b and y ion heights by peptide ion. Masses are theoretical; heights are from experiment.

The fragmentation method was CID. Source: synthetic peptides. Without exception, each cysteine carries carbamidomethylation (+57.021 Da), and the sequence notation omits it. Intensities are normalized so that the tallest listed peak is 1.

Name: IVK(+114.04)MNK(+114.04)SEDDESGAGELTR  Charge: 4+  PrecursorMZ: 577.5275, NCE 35
175.119;0.070 <y1> | 195.129;0.020 <y3^2+> | 213.160;0.070 <b2> | 228.152;0.020 <b3^2+> | 259.650;0.070 <y4^2+>
276.167;0.260 <y2> | 288.161;0.160 <y5^2+> | 293.673;0.010 <b4^2+> | 314.845;0.040 <b6^3+> | 323.680;0.100 <y6^2+>
350.694;0.020 <b5^2+> | 352.190;0.130 <y7^2+> | 386.869;0.020 <b8^3+> | 389.251;1.000 <y3> | 395.706;0.150 <y8^2+>
455.298;0.080 <b3> | 460.228;0.030 <y9^2+> | 463.554;0.080 <b10^3+> | 471.763;0.090 <b6^2+> | 506.568;0.160 <b11^3+>
515.279;0.090 <b7^2+> | 518.293;0.380 <y4> | 535.579;0.270 <b12^3+> | 554.586;0.250 <b13^3+> | 586.338;0.040 <b4>
597.272;0.140 <b15^3+> | 618.271;0.020 <y16^3+> | 637.314;0.070 <b9^2+> | 640.286;0.800 <b16^3+> | 646.352;0.160 <y6>
677.981;0.280 <b17^3+> | 683.292;0.040 <y13^2+> | 694.827;0.080 <b10^2+> | 698.983;0.130 <y17^3+> | 700.381;0.070 <b5>
703.373;0.140 <y7> | 711.664;0.170 <b18^3+> | 732.006;0.060 <y18^3+> | 759.349;0.210 <b11^2+> | 790.405;0.060 <y8>
802.865;0.210 <b12^2+> | 804.361;0.110 <y14^2+> | 831.375;0.570 <b13^2+> | 866.894;0.440 <b14^2+> | 895.405;0.250 <b15^2+>
942.519;0.020 <b6> | 959.926;0.350 <b16^2+> | 1016.468;0.040 <b17^2+>

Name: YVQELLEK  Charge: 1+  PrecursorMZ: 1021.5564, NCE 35
389.239;0.260 <y3> | 391.198;0.180 <b3> | 502.324;0.570 <y4> | 520.240;0.560 <b4> | 631.366;0.370 <y5>
633.324;1.000 <b5> | 746.408;0.800 <b6> | 759.425;0.240 <y6> | 858.493;0.090 <y7> | 875.451;0.550 <b7>

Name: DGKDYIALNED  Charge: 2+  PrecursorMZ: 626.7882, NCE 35
263.087;0.060 <y2> | 301.151;0.020 <b3> | 346.666;0.020 <b6^2+> | 377.130;0.400 <y3> | 416.178;0.040 <b4>
438.727;0.030 <b8^2+> | 490.214;0.210 <y4> | 495.748;0.050 <b9^2+> | 540.764;0.020 <y9^2+> | 560.269;0.520 <b10^2+>
561.251;0.670 <y5> | 569.275;0.050 <y10^2+> | 579.241;0.160 <b5> | 674.336;0.210 <y6> | 692.325;0.860 <b6>
763.362;0.410 <b7> | 837.399;0.030 <y7> | 876.446;1.000 <b8> | 952.426;0.040 <y8> | 990.489;0.190 <b9>
1119.532;0.020 <b10>

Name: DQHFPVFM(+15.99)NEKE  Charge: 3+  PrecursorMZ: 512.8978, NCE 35
148.060;0.050 <y1> | 244.093;0.050 <b2> | 264.614;0.020 <b4^2+> | 276.155;0.100 <y2> | 313.140;0.230 <b5^2+>
333.642;0.150 <y5^2+> | 362.674;0.520 <b6^2+> | 381.152;0.070 <b3> | 405.198;0.060 <y3> | 407.176;1.000 <y6^2+>
436.208;0.530 <b7^2+> | 456.710;0.020 <y7^2+> | 505.237;0.070 <y8^2+> | 519.241;0.280 <y4> | 528.220;0.220 <b4>
566.748;0.040 <b9^2+> | 578.771;0.040 <y9^2+> | 625.273;0.140 <b5> | 631.269;0.190 <b10^2+> | 647.300;0.150 <y10^2+>
666.276;0.690 <y5> | 695.316;0.670 <b11^2+> | 724.341;0.750 <b6> | 813.345;0.900 <y6> | 871.410;0.160 <b7>
912.413;0.030 <y7> | 1018.445;0.020 <b8> | 1261.531;0.060 <b10>

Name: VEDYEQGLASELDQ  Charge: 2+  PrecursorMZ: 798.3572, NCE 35
262.103;0.060 <y2> | 344.145;0.020 <b3> | 375.187;0.060 <y3> | 504.230;0.080 <y4> | 507.209;0.040 <b4>
591.262;0.410 <y5> | 636.251;0.130 <b5> | 662.299;1.000 <y6> | 764.310;0.180 <b6> | 775.383;0.160 <y7>
821.331;0.040 <b7> | 832.405;0.220 <y8> | 934.415;0.950 <b8> | 960.463;0.210 <y9> | 1005.452;0.510 <b9>
1089.506;0.100 <y10> | 1092.484;0.090 <b10> | 1221.527;0.110 <b11> | 1252.569;0.030 <y11> | 1334.611;0.110 <b12>
1449.638;0.120 <b13>

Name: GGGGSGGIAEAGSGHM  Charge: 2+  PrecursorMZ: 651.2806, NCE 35
287.117;0.030 <y2> | 316.125;0.030 <b5> | 344.139;0.050 <y3> | 373.147;0.020 <b6> | 380.158;0.020 <y8^2+>
430.168;0.020 <b7> | 431.171;0.090 <y4> | 488.192;0.290 <y5> | 493.722;0.010 <y11^2+> | 537.238;0.030 <y12^2+>
543.252;0.120 <b8> | 559.229;0.420 <y6> | 565.748;0.050 <y13^2+> | 576.755;0.180 <b15^2+> | 594.259;0.090 <y14^2+>
614.289;0.070 <b9> | 622.770;0.020 <y15^2+> | 688.272;0.330 <y7> | 743.332;0.150 <b10> | 759.309;1.000 <y8>
814.369;0.120 <b11> | 871.390;0.050 <b12> | 872.393;0.150 <y9> | 929.415;0.180 <y10> | 958.422;0.030 <b13>
986.436;0.250 <y11> | 1015.444;0.010 <b14> | 1073.468;0.060 <y12>

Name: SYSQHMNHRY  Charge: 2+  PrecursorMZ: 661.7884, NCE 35
251.103;0.098 <b2> | 338.135;0.180 <b3> | 429.195;0.115 <y6^2+> | 466.193;0.049 <b4> | 475.241;0.475 <y3>
493.201;0.115 <b8^2+> | 536.741;0.935 <y8^2+> | 571.251;1.000 <b9^2+> | 589.284;0.787 <y4> | 603.252;0.262 <b5>
618.272;0.246 <y9^2+> | 720.325;0.721 <y5> | 734.293;0.410 <b6> | 848.336;0.180 <b7> | 857.384;0.688 <y6>
985.394;0.148 <b8> | 1072.474;0.082 <y8> | 1141.496;0.033 <b9>

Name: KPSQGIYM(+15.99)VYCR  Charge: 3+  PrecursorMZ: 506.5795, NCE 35
175.119;0.050 <y1> | 226.155;0.060 <b2> | 249.637;0.080 <b5^2+> | 299.144;0.060 <y4^2+> | 306.179;0.020 <b6^2+>
313.187;0.030 <b3> | 335.150;0.150 <y2> | 372.662;0.270 <y5^2+> | 387.711;0.070 <b7^2+> | 441.246;0.050 <b4>
454.194;0.440 <y6^2+> | 461.229;0.250 <b8^2+> | 498.267;1.000 <b5> | 539.246;0.060 <y8^2+> | 592.294;0.070 <b10^2+>
597.281;0.580 <y4> | 603.276;0.030 <y9^2+> | 611.351;0.340 <b6> | 646.792;0.130 <y10^2+> | 672.310;0.080 <b11^2+>
695.318;0.050 <y11^2+> | 744.317;0.220 <y5> | 774.414;0.160 <b7> | 907.380;0.080 <y6> | 921.450;0.070 <b8>
1020.518;0.030 <b9>

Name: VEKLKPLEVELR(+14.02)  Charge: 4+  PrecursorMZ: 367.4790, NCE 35
151.613;0.010 <y2^2+> | 189.135;0.080 <y1> | 216.134;0.050 <y3^2+> | 229.118;0.060 <b2> | 265.668;0.230 <y4^2+>
270.181;0.010 <b7^3+> | 299.700;0.010 <b5^2+> | 302.219;0.570 <y2> | 313.195;0.390 <b8^3+> | 346.218;0.370 <b9^3+>
348.226;0.020 <b6^2+> | 357.213;0.020 <b3> | 389.232;0.620 <b10^3+> | 404.768;0.030 <b7^2+> | 413.599;0.160 <y10^3+>
426.927;0.020 <b11^3+> | 431.261;0.550 <y3> | 435.258;0.010 <y7^2+> | 456.613;0.020 <y11^3+> | 469.289;1.000 <b8^2+>
470.297;0.480 <b4> | 518.824;0.460 <b9^2+> | 530.330;0.110 <y4> | 583.345;0.070 <b10^2+> | 808.529;0.020 <b7>